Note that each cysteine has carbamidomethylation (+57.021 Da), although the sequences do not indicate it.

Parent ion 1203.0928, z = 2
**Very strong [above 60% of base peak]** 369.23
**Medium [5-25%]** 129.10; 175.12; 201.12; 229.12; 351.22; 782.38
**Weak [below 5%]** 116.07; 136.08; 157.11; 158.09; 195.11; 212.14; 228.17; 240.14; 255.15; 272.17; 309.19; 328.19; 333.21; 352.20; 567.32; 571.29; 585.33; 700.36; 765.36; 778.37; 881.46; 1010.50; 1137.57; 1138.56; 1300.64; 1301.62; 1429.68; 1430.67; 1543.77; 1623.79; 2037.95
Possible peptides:
1. DLVKENYLEYQQ(deam)VPNSDPPR 75%
2. DLVKEN(deam)YLEYQQVPNSDPPR 20%
3. DLVKENYLEYQ(deam)QVPNSDPPR 5%
Same sequence; the site is what is uncertain.
Protein's organism: Homo sapiens
Fragment ions under the best match:
ion	m/z
immonium Y	136.08
y1-H2O	157.11
y1-NH3	158.09
y1	175.12
int. PP	195.11
a2	201.12
int. VK	228.17
b2	229.12
y2-NH3	255.15
y2	272.17
b3	328.19
y3-H2O	351.22
y3-NH3	352.20
y3	369.23
b5-H2O	567.32
y5	571.29
b5	585.33
y7-NH3	765.36
y7	782.38
y8	881.46
y9	1010.50
y10	1138.56
y11	1301.62
y12	1430.67
b13	1623.79

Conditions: organism=Homo sapiens. The peptides result from digestion with trypsin. MS/MS fragmentation: HCD.